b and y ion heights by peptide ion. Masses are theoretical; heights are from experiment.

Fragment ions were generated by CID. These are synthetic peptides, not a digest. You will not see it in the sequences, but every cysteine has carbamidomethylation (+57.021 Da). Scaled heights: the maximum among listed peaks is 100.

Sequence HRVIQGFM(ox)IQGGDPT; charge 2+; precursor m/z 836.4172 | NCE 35
* 294.167	3 = b2
* 332.145	1 = y3
* 389.167	1 = y4
* 393.236	2 = b3
* 419.738	1 = b7 2+
* 446.188	2 = y5
* 493.255	2 = b8 2+
* 506.320	10 = b4
* 549.797	2 = b9 2+
* 574.247	5 = y6
* 613.827	13 = b10 2+
* 634.378	15 = b5
* 642.338	6 = b11 2+
* 670.848	4 = b12 2+
* 687.331	5 = y7
* 691.400	3 = b6
* 728.362	100 = b13 2+
* 767.888	8 = y14 2+
* 776.888	15 = b14 2+
* 838.468	2 = b7
* 981.435	1 = y9
* 985.504	7 = b8
* 1038.456	3 = y10
* 1098.588	15 = b9
* 1166.515	5 = y11
* 1226.646	12 = b10
* 1279.599	1 = y12
* 1283.668	1 = b11
* 1340.689	2 = b12
* 1378.667	1 = y13
* 1455.716	21 = b13
* 1534.768	1 = y14
* 1552.769	1 = b14

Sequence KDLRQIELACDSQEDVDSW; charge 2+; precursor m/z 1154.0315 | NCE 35
* 357.213	1 = b3
* 407.156	1 = y3
* 506.225	1 = y4
* 513.314	3 = b4
* 534.314	1 = b9 2+
* 614.329	1 = b10 2+
* 621.251	2 = y5
* 641.373	4 = b5
* 671.843	2 = b11 2+
* 715.359	1 = b12 2+
* 750.294	2 = y6
* 754.457	14 = b6
* 779.388	3 = b13 2+
* 843.909	8 = b14 2+
* 878.353	3 = y7
* 883.500	27 = b7
* 901.423	42 = b15 2+
* 950.957	24 = b16 2+
* 965.385	12 = y8
* 996.584	29 = b8
* 1008.471	100 = b17 2+
* 1032.471	13 = y17 2+
* 1051.987	22 = b18 2+
* 1067.621	33 = b9
* 1080.412	2 = y9
* 1089.984	3 = y18 2+
* 1227.651	4 = b10
* 1240.442	7 = y10
* 1311.479	8 = y11
* 1342.678	55 = b11
* 1424.563	6 = y12
* 1429.710	5 = b12
* 1553.606	3 = y13
* 1557.769	9 = b13
* 1666.690	1 = y14
* 1686.812	7 = b14
* 1794.749	1 = y15
* 1801.839	5 = b15
* 1900.907	1 = b16
* 1950.850	1 = y16

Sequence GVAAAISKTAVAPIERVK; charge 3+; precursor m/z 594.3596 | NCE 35
* 228.134	6 = b3
* 246.181	1 = y2
* 266.166	1 = y4 2+
* 299.171	5 = b4
* 349.713	1 = b8 2+
* 370.208	7 = b5
* 371.235	36 = y6 2+
* 400.237	2 = b9 2+
* 402.282	4 = y3
* 406.753	19 = y7 2+
* 435.756	4 = b10 2+
* 456.287	5 = y8 2+
* 483.293	6 = b6
* 485.290	10 = b11 2+
* 491.806	2 = y9 2+
* 520.809	4 = b12 2+
* 531.325	27 = y4
* 542.330	73 = y10 2+
* 570.325	6 = b7
* 606.377	3 = y11 2+
* 644.409	28 = y5
* 649.893	25 = y12 2+
* 690.398	2 = b15 2+
* 698.420	3 = b8
* 706.435	42 = y13 2+
* 741.462	100 = y6
* 741.954	100 = y14 2+
* 768.449	7 = b16 2+
* 777.472	44 = y15 2+
* 799.467	4 = b9
* 812.991	86 = y16 2+
* 817.983	8 = b17 2+
* 862.525	1 = y17 2+
* 870.504	13 = b10
* 911.567	3 = y8
* 969.573	10 = b11
* 982.604	1 = y9
* 1040.610	12 = b12
* 1083.652	1 = y10
* 1211.747	1 = y11
* 1250.747	1 = b14
* 1379.789	1 = b15
* 1411.863	1 = y13